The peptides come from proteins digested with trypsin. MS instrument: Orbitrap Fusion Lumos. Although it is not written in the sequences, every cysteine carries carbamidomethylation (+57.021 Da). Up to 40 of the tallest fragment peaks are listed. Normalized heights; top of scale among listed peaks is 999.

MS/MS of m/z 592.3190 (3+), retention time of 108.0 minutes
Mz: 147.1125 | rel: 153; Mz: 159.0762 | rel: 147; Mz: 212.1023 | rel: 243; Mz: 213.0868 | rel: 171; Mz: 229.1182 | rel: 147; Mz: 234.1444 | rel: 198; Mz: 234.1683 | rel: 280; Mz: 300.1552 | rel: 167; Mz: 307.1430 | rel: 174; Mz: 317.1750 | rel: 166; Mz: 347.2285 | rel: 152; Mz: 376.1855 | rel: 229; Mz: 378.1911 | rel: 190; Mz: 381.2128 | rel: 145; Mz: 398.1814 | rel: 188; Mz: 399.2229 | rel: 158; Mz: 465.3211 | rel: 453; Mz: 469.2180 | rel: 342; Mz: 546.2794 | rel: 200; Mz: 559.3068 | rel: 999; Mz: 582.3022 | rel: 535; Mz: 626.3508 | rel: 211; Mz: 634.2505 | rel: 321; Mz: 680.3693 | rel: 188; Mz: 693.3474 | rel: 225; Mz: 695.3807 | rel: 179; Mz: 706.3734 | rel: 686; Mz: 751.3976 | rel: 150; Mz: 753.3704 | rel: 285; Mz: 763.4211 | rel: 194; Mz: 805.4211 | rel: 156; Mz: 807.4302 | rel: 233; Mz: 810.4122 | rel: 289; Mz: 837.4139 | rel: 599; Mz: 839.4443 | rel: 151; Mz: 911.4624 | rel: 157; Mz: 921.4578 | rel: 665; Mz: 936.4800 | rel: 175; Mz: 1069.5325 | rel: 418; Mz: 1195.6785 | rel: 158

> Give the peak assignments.
* 147.1125 = y1
* 234.1444 = y2
* 347.2285 = y3
* 559.3068 = y5
* 706.3734 = y6
* 837.4139 = y7
* 936.4800 = y8
* 300.1552 = b3
* 399.2229 = b4
* 626.3508 = b6
* 381.2128 = b4-H2O

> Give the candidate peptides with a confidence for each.
- LADVLNVNVMFPDISK (99%)

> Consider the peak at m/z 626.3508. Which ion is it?
m/z 626.3508 corresponds to b6, i.e. the first 6 residues (LADVLN), charge 1+.

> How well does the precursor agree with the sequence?
By calculation the m/z is 592.3184, which means an error of +0.9 ppm.

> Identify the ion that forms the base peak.
m/z 559.3068 is assigned as y5, that is, the last 5 residues (PDISK), charge 1+.